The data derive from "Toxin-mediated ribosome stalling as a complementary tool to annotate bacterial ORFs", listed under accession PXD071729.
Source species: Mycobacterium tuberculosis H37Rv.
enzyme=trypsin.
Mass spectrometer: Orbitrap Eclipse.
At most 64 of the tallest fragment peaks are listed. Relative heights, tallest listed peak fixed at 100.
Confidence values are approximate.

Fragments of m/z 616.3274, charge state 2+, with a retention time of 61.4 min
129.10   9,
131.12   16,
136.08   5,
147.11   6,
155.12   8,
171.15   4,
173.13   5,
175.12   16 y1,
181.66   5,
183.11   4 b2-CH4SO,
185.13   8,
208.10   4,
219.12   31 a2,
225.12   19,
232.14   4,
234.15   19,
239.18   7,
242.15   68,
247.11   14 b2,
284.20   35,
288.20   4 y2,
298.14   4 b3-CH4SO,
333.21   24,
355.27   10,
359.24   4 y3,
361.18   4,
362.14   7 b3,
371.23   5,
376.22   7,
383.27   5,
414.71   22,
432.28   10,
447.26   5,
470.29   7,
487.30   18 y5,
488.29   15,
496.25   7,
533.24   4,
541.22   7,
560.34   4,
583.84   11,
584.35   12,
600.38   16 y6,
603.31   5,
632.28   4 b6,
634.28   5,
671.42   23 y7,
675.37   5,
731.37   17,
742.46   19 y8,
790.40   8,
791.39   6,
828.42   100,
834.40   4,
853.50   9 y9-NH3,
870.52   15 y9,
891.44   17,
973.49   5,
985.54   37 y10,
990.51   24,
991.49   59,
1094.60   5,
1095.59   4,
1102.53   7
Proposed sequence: M(ox)VDQAALGAAIR
Estimated probability: 99%
Competing matches: none close
Modifications: oxidation on M1; Chemical formula: C51H90N16O17S; Calculated monoisotopic mass: 1230.6391 Da; Error: +1.0 ppm; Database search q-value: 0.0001; Source protein: Mycosin-3 (mycP3, O53695); Protein's organism: Mycobacterium tuberculosis; Measured neutral mass: 1230.640 Da; Residues the ladder does not order: M1-V2, G8-A9
Apparently also in the isolation window: IQYPGADEALR, 2+, precursor 616.82. Ions: b2 242.15, y4 488.29, y5 603.31, y7 731.37, y8 828.42, y9 991.49